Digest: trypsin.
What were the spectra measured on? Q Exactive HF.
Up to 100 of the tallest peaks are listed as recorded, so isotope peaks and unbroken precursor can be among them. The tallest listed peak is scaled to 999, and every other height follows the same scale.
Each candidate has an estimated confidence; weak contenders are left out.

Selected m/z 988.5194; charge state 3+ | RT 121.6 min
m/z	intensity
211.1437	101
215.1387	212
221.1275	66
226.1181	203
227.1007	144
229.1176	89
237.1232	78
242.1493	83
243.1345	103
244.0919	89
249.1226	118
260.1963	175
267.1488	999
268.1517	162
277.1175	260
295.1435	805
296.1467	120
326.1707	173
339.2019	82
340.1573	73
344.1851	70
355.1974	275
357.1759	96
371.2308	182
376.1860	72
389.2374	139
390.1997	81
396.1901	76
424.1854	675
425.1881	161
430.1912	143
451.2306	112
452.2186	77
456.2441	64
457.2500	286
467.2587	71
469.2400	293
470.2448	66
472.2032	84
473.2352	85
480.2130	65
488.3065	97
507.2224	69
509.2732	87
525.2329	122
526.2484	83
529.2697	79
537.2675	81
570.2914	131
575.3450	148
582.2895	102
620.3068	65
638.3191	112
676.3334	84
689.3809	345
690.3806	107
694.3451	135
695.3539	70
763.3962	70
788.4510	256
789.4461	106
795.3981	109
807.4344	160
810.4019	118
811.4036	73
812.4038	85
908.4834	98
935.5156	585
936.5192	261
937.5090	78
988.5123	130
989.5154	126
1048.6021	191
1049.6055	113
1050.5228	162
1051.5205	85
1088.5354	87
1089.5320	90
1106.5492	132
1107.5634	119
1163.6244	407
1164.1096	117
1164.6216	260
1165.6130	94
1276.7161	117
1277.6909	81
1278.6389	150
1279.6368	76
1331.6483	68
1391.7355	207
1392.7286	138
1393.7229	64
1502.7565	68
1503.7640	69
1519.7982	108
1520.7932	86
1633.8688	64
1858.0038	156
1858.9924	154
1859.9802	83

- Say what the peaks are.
  m/z 260.1963: y(2)
m/z 389.2374: y(3)
m/z 488.3065: y(4)
m/z 575.3450: y(5)
m/z 689.3809: y(6)
m/z 788.4510: y(7)
m/z 935.5156: y(8)
m/z 1048.6021: y(9)
m/z 1163.6244: y(10)
m/z 1276.7161: y(11)
m/z 1391.7355: y(12)
m/z 1519.7982: y(13)
m/z 1858.0038: y(16)
m/z 295.1435: b(2)
m/z 424.1854: b(3)
m/z 537.2675: b(4)
m/z 638.3191: b(5)
m/z 1106.5492: b(9)
m/z 1331.6483: b(11)
m/z 1088.5354: b(18)^2
m/z 371.2308: y(3)-H2O
m/z 1502.7565: y(13)-NH3
m/z 620.3068: b(5)-H2O
m/z 1089.5320: b(9)-NH3
m/z 267.1488: a(2)
m/z 396.1901: a(3)
m/z 509.2732: a(4)
m/z 988.5123: p^3
m/z 215.1387: int(IT)
m/z 226.1181: int(PQ)
m/z 227.1007: int(PE)
m/z 229.1176: int(DL)
m/z 242.1493: int(QL)
m/z 243.1345: int(EI)
m/z 244.0919: int(QD)
m/z 249.1226: int(FE-CO)
m/z 277.1175: int(FE)
m/z 339.2019: int(PQL)
m/z 355.1974: int(PEK)
m/z 357.1759: int(LQD)
m/z 376.1860: int(DIF)
m/z 390.1997: int(FEI)
m/z 430.1912: int(NSVE)
m/z 456.2441: int(TPEK)
m/z 467.2587: int(PQLQ)
m/z 469.2400: int(PEKN)
m/z 472.2032: int(QDLD)
m/z 582.2895: int(PQLQD)
m/z 694.3451: int(PEKNPQ)
m/z 268.1517: a(2)+i
m/z 296.1467: b(2)+i
m/z 425.1881: b(3)+i
m/z 470.2448: int(PEKN)+i
m/z 690.3806: y(6)+i
m/z 695.3539: int(PEKNPQ)+i
m/z 936.5192: y(8)+i
m/z 1049.6055: y(9)+i
m/z 1164.6216: y(10)+i
m/z 1392.7286: y(12)+i
m/z 1393.7229: y(12)+2i
m/z 1503.7640: y(13)-NH3+i
m/z 1520.7932: y(13)+i
m/z 1858.9924: y(16)+i
m/z 1859.9802: y(16)+2i

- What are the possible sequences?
  1. FFEITPEKNPQLQDLDIFVNSVEIK - 0.99

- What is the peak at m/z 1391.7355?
  Ion y(12) is the peak at m/z 1391.7355: the last 12 residues (DLDIFVNSVEIK), charge 1+.

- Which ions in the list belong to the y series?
  y2, y3, y4, y5, y6, y7, y8, y9, y10, y11, y12, y13 and y16.

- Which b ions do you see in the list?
  b2, b3, b4, b5, b9, b11 and b18.